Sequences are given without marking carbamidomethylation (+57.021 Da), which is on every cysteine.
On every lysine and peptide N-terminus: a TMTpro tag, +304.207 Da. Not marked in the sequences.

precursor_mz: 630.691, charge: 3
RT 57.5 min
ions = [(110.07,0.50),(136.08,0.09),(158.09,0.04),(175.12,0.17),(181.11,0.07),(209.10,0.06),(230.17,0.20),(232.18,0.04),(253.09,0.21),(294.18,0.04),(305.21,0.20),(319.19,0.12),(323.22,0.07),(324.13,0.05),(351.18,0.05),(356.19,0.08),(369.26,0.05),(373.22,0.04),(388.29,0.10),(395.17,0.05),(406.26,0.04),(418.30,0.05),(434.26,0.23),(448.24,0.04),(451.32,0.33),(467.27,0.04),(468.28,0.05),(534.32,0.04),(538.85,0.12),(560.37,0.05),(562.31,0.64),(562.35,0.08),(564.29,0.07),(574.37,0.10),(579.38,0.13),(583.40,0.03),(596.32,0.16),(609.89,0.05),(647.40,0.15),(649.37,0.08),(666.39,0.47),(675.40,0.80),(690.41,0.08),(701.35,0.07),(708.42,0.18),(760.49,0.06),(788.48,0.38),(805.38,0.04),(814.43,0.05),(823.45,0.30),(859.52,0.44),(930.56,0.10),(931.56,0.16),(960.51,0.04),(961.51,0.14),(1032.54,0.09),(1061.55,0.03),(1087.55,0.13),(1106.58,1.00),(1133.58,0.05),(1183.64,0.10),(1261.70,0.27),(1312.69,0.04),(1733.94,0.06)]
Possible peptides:
- EQLLAAHDEQK [confident, 99%]
Mods: only the fixed ones
Elemental formula: C70[13C]14H138N18[15N]4O26
Precursor neutral mass: 1889.051 Da
Residues the ladder does not order: none
Matched peaks: Imm-H (110.07); AH-CO internal (181.11); AH internal (209.10); HD internal (253.09); intact tag (305.21); AHD internal (324.13); AAHD internal (395.17); a1 (406.26); b1 (434.26); y1 (451.32); b2 (562.31); y2-NH3 (562.35); y2 (579.38); a3 (647.40); b3 (675.40); y3-H2O (690.41); y3 (708.42); a4 (760.49); b4 (788.48); y4 (823.45); b5 (859.52); b6 (930.56); y5 (960.51)

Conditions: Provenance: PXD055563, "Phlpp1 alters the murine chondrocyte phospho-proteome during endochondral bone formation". The sample was prepared from Mus musculus. Recorded for this sample: material: chondrocytes; extract: total protein (unenriched); fraction: 10. Digestion of the proteins employed trypsin. Acquisition was done on Orbitrap Fusion Lumos.